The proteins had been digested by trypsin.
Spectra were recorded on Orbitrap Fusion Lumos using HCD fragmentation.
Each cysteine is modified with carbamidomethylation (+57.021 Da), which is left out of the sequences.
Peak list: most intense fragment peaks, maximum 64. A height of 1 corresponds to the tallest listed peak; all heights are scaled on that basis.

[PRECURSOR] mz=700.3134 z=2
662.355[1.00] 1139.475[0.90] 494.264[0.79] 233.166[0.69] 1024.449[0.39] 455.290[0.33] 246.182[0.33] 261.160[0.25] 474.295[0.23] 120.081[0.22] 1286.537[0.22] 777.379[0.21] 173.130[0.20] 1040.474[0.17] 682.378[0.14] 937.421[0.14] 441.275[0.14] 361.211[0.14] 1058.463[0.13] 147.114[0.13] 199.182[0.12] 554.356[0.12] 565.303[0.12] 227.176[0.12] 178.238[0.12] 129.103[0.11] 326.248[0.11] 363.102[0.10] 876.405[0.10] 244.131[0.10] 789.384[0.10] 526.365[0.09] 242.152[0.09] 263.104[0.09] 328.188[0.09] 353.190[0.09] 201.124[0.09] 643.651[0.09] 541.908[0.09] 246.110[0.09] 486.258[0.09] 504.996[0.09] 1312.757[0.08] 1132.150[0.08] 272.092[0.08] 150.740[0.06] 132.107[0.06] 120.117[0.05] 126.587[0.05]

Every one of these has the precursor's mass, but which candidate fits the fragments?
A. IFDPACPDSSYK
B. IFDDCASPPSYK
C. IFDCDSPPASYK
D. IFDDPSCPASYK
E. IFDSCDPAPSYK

(E)
Matches (b and y ions) = 5 for A, 6 for B, 7 for C, 6 for D and 10 for E.

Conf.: 99%
Fragment matches:
120.081: F immonium
129.103: y1-H2O
147.114: y1
233.166: a2
261.160: b2
263.104: internal FD
363.102: internal DSC
494.264: y4
565.303: y5
662.355: y6
777.379: y7
937.421: y8
1024.449: y9
1139.475: y10
1286.537: y11